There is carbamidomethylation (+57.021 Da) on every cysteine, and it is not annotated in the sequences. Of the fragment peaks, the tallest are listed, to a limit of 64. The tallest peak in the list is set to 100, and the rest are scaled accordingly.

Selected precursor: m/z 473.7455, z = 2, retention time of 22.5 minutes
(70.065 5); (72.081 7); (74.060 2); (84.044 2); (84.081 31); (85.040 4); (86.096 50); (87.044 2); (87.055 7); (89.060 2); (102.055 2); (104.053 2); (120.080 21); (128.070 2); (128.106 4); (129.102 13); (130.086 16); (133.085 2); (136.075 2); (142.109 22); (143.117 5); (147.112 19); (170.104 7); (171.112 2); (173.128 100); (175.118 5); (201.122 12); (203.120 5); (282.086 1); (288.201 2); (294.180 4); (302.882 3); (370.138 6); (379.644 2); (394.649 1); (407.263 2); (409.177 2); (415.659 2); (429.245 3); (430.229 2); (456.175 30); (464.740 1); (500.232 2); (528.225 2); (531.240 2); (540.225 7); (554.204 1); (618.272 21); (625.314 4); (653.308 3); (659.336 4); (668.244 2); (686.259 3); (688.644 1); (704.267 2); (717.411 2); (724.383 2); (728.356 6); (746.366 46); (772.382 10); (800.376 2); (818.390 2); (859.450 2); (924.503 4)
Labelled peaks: 74.060 (imm(T)), 84.081 (imm(K-NH3)), 86.096 (imm(L/I)), 120.080 (imm(F)), 129.102 (y1-H2O), 130.086 (y1-NH3), 147.112 (y1), 173.128 (a2), 201.122 (b2), 294.180 (y2), 407.263 (y3), 430.229 (y7^2+), 464.740 (prec-H2O^2+), 540.225 (b5), 625.314 (a6), 653.308 (b6), 659.336 (y5), 728.356 (y6-H2O), 746.366 (y6), 772.382 (a7), 800.376 (b7), 859.450 (y7)
Putative peptide: SLSTELFK + a sodium ion in place of a proton (+21.982 Da) (site open)
Certainty: uncertain, 45%
Competing matches: SLSTEIFK + a sodium ion in place of a proton (+21.982 Da) (site open) - uncertain, 45%
These differ only by I and L, which have the same mass.

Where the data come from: The sample was taken from Mus musculus. Recorded for this sample: genotype: wild type; treatment: anti-DBT antibody pull-down. Proteolysis was carried out with trypsin. Mass spectrometer Q Exactive, fragmentation HCD.